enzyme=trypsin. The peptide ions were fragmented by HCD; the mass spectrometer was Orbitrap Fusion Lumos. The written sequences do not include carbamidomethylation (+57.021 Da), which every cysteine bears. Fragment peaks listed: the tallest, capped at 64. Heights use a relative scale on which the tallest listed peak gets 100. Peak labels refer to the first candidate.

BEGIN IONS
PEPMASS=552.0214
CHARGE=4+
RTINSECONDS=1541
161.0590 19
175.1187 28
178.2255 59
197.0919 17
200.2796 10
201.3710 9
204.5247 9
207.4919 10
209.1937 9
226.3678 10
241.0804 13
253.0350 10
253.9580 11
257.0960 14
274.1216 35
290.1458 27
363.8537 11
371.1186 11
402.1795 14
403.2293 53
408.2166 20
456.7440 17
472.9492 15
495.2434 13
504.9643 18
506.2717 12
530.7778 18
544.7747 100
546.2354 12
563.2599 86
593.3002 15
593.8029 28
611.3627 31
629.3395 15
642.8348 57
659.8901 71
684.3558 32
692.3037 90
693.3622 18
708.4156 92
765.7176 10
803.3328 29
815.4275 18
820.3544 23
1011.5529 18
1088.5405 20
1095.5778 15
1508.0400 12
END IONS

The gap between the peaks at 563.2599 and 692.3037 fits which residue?
The peaks are 129.0438 apart, matching glutamate (E) with residue mass 129.0426.

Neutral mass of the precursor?
2204.056 Da = 4 × (m/z − 1.00728).

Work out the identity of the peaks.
{"y1+ +R": 175.1187, "y2+ +D": 290.1458, "y3+ +L": 403.2293, "y4+ +C": 563.2599, "y5+ +E": 692.3037, "y6+ +Q": 820.3544, "b2+ +IC": 274.1216, "b8++": 495.2434, "b9+ +V": 1088.5405, "b9++": 544.7747, "b10++ +P": 593.3002, "b11++ +V": 642.8348, "b12++ +T": 693.3622, "y4-NH3+": 546.2354, "y6-NH3+": 803.3328, "b12-H2O++": 684.3558}

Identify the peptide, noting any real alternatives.
ICPHNRPNVPVTQECLDR, probability 99%